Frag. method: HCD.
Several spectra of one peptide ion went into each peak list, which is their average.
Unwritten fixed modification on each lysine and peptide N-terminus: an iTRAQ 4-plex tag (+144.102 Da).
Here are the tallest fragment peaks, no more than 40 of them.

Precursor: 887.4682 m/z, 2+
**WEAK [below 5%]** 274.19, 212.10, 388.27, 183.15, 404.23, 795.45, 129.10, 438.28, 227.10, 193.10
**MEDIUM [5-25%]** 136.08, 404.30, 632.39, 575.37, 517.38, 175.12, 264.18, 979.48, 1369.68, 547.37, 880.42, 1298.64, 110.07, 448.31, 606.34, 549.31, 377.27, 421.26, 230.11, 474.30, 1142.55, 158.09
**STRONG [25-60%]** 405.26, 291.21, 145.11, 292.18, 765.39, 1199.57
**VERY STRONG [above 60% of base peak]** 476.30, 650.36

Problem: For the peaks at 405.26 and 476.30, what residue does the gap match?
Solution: Measured gap 71.04 versus residue mass 71.04: a match to alanine (A).

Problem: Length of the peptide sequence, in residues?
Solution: Its length is 14 residues.

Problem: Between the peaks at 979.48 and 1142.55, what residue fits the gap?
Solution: The observed gap, 163.07, agrees with the residue mass of tyrosine (Y), 163.06.

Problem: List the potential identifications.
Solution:
  FIAVGYVDDTQFVR [high]

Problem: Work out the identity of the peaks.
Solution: 136.08 is imm(Y), 145.11 is tag ion, 158.09 is y1-NH3, 175.12 is y1, 212.10 is int. TQ-H2O, 230.11 is int. TQ, 264.18 is a1, 274.19 is y2, 292.18 is b1, 377.27 is a2, 404.23 is y3-NH3, 405.26 is b2, 421.26 is y3, 448.31 is a3, 476.30 is b3, 547.37 is a4, 549.31 is y4, 575.37 is b4, 632.39 is b5, 650.36 is y5, 765.39 is y6, 795.45 is b6, 880.42 is y7, 979.48 is y8, 1142.55 is y9, 1199.57 is y10, 1298.64 is y11, 1369.68 is y12

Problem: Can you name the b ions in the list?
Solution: b1, b2, b3, b4, b5 and b6.